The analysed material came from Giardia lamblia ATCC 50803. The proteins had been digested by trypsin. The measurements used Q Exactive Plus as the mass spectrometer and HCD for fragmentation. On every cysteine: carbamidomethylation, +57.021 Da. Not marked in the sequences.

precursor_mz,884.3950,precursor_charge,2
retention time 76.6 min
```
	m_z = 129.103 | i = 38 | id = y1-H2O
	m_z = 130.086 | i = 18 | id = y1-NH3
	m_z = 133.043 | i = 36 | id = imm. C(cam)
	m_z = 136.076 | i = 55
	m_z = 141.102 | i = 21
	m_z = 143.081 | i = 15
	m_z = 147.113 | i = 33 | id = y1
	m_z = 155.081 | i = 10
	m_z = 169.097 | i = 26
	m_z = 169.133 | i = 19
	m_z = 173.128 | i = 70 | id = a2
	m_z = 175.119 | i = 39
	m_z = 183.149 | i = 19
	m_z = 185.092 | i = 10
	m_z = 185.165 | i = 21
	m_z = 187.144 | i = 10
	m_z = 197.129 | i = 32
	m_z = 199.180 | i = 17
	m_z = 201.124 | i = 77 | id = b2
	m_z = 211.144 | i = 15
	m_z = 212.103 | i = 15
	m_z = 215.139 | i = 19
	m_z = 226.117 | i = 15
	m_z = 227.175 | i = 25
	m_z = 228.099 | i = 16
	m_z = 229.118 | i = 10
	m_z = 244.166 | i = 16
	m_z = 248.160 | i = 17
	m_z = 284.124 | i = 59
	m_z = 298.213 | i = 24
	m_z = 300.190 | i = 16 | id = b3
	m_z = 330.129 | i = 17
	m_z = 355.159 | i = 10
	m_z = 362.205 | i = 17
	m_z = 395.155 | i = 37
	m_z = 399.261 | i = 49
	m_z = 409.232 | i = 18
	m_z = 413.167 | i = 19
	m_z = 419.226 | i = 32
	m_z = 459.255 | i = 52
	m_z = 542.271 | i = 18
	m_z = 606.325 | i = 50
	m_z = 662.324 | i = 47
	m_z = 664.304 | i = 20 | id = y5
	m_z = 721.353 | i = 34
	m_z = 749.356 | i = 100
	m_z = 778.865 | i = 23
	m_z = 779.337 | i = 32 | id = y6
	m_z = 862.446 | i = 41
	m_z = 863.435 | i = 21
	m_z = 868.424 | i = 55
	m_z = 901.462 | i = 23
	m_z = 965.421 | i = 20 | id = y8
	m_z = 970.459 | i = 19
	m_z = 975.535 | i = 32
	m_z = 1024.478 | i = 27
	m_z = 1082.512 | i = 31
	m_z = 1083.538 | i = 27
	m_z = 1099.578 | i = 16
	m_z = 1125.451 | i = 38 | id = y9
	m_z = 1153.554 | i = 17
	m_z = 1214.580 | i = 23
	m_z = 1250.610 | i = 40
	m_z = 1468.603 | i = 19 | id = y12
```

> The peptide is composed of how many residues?
Residues: 15.

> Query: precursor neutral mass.
1766.775 Da. Working: subtract the proton mass 1.00728 from the m/z, then multiply by 2.

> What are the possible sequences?
TVVDDICSVDDLCEK
How sure: near certain

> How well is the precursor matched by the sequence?
The m/z should be 884.3924 in theory, so the error is +2.9 ppm.